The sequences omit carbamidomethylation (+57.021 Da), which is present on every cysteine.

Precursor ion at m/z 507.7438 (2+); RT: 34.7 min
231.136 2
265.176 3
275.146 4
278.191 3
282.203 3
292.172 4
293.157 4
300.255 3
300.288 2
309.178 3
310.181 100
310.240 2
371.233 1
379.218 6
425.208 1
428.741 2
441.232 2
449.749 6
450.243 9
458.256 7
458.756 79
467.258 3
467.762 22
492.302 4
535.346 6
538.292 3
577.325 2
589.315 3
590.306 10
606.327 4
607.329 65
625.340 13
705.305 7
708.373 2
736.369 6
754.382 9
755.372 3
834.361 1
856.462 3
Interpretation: R[Label:13C(6)]FS[Phospho]LDER[Label:13C(6)] 0.99
PTMs: a heavy SILAC label on R1, phosphorylation on S3 and a heavy SILAC label on R7; Molecular formula: C27[13C]12H64N13O16P; Mass error: -0.4 ppm; Intensity explained: 71%; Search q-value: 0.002; Source protein: Lysine-specific demethylase 3B (KDM3B, Q7LBC6); Taxon: Homo sapiens; Order not fixed by the main ion series: R1-S3, E6-R7
Peak assignments: 310.18 (y2), 458.76 (precursor-H3PO4++), 607.33 (b5-H3PO4), 754.38 (y6-H3PO4), 705.31 (b5), 736.37 (b6-H3PO4), 379.22 (b3-H3PO4), 293.16 (y2-NH3), 292.17 (y2-H2O), 492.30 (b4-H3PO4), 538.29 (y4), 282.20 (a2), 425.21 (y3)

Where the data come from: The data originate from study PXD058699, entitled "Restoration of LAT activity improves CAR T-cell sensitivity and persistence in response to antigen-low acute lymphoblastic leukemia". Sample: Homo sapiens. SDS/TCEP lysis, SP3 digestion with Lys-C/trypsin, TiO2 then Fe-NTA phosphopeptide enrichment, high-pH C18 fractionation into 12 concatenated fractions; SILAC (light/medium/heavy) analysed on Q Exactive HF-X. The sample: strain: Jurkat (CD22BBz CAR clone) co-incubated with NALM6; material: cells; time: 15 min co-incubation; extract: phosphopeptides (TiO2 and Fe-NTA enrichment); fraction: high pH fraction 5. Digested with trypsin. Spectra from Q Exactive HF-X, fragmentation method HCD.